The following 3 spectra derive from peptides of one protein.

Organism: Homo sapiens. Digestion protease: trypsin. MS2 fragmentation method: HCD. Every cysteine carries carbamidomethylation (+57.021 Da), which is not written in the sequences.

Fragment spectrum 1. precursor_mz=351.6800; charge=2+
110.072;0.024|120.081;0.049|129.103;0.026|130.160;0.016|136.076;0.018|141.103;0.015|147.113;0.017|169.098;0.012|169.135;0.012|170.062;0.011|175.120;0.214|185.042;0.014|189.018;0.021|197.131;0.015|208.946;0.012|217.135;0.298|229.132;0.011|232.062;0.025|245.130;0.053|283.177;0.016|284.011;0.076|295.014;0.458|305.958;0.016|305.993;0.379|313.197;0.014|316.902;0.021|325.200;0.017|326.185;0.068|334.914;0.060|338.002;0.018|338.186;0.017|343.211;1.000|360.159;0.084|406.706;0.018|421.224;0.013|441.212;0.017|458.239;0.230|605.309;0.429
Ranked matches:
* PFDPAR (90%)
Fragment ions: [(120.081, "immonium F"), (141.103, "PA-CO internal"), (169.098, "PA internal"), (175.120, "y1"), (217.135, "a2"), (229.132, "y2-NH3"), (245.130, "b2"), (325.200, "y3-H2O"), (326.185, "y3-NH3"), (343.211, "y3"), (360.159, "b3"), (441.212, "y4-NH3"), (458.239, "y4"), (605.309, "y5")]

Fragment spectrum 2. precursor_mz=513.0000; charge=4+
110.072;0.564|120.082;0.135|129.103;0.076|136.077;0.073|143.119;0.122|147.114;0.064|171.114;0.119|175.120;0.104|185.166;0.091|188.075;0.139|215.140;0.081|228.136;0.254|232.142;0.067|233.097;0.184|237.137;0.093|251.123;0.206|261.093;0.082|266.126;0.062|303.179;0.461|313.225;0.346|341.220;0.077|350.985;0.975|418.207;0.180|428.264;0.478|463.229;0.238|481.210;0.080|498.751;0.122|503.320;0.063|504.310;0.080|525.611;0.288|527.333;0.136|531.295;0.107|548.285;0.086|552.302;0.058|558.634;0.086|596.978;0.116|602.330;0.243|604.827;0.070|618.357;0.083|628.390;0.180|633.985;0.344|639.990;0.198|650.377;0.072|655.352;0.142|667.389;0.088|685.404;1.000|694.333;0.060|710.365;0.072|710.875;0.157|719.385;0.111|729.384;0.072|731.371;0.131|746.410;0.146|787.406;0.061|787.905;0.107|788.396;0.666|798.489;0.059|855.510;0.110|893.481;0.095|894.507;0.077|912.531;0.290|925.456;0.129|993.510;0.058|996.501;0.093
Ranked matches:
* MEDVHQTLVAHGQ[Deamidated]ALDAGR (90%)
Fragment ions: [(110.072, "immonium H"), (143.119, "VA-CO internal"), (171.114, "VA internal"), (175.120, "y1"), (215.140, "TL internal"), (232.142, "y2"), (233.097, "a2"), (237.137, "VH internal"), (261.093, "b2"), (266.126, "HQ internal"), (303.179, "y3"), (418.207, "y4"), (463.229, "y9(2+)"), (481.210, "EDVH internal"), (498.751, "y10(2+)"), (525.611, "y15(3+)"), (531.295, "y5"), (548.285, "y11(2+)"), (558.634, "y16(3+)"), (596.978, "y17(3+)"), (602.330, "y6"), (604.827, "y12(2+)"), (639.990, "y18(3+)"), (655.352, "y13(2+)"), (710.875, "y14-NH3(2+)"), (719.385, "y14(2+)"), (731.371, "y7"), (787.905, "y15(2+)"), (788.396, "y8"), (925.456, "y9"), (996.501, "y10")]

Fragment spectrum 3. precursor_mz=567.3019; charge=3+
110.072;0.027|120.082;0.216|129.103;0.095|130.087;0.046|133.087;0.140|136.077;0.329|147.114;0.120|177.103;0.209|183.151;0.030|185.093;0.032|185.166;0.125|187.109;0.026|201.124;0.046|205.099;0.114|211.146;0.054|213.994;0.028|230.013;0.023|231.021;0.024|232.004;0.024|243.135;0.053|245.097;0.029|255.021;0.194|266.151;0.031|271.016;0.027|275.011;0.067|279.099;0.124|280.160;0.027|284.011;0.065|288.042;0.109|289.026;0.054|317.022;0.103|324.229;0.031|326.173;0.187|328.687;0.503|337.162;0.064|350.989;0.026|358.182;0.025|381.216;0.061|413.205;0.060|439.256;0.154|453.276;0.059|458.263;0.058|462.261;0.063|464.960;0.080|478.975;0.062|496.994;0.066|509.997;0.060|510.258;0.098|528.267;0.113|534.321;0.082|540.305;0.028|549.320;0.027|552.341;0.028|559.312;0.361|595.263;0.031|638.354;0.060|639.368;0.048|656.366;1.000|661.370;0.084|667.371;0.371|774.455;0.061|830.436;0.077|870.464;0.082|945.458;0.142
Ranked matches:
* DPLLEVYDVPPSVEK (99%)
Fragment ions: [(129.103, "y1-H2O"), (130.087, "y1-NH3"), (136.077, "immonium Y"), (147.114, "y1"), (183.151, "PL-CO internal"), (185.093, "a2"), (187.109, "SV internal"), (211.146, "PL internal"), (243.135, "LE internal"), (279.099, "YD internal"), (280.160, "y5(2+)"), (324.229, "PLL internal"), (326.173, "b3"), (328.687, "y6(2+)"), (381.216, "VPPS internal"), (413.205, "PSVE internal"), (439.256, "b4"), (453.276, "PLLE internal"), (462.261, "y4"), (510.258, "PPSVE internal"), (552.341, "PLLEV internal"), (559.312, "y5"), (638.354, "y6-H2O"), (656.366, "y6"), (667.371, "b6"), (830.436, "b7"), (870.464, "y8"), (945.458, "b8")]

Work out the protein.
Breast cancer anti-estrogen resistance protein 1 (BCAR1, P56945).

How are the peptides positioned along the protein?
DPLLEVYDVPPSVEK (281-295), PFDPAR (338-343), MEDVHQTLVAHGQALDAGR (548-566).

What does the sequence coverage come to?
Coverage 5% (40/870 residues).